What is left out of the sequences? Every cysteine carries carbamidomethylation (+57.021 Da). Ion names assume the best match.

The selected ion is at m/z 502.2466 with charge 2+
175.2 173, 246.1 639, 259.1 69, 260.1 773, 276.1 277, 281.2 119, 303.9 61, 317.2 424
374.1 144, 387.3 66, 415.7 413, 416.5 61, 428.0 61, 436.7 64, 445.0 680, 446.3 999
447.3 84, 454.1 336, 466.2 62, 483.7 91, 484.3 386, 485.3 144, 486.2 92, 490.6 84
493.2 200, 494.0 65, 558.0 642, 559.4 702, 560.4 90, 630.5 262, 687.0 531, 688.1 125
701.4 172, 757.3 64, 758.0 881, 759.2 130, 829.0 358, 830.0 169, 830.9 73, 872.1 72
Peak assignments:
446.3 y4
758.0 b7
559.4 y5
445.0 b4
558.0 b5
246.1 y2
317.2 y3
415.7 y8^2
630.5 y6
493.2 precursor-H2O^2
175.2 y1
701.4 y7
374.1 b3
759.2 b7 13C
560.4 y5 13C
447.3 y4 13C
Best candidate: (+42.01)-MEAALEAAR (99%)
Modifications: acetylation on the N-terminus | Molecular formula: C41H70N12O15S | Error: -1.8 ppm | Explained intensity: 61% | Bonds covered: 8 of 8 | Residues whose order the peaks leave open: none

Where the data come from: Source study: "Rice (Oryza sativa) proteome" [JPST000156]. Organism: Oryza sativa. Recorded for this sample: material: undifferentiated cultured cells; extract: tryptic digest; fraction: SCX flow-through. Protein digestion was performed with trypsin. Acquired on LTQ Orbitrap with CID. Fragment tolerance: 0.5 m/z.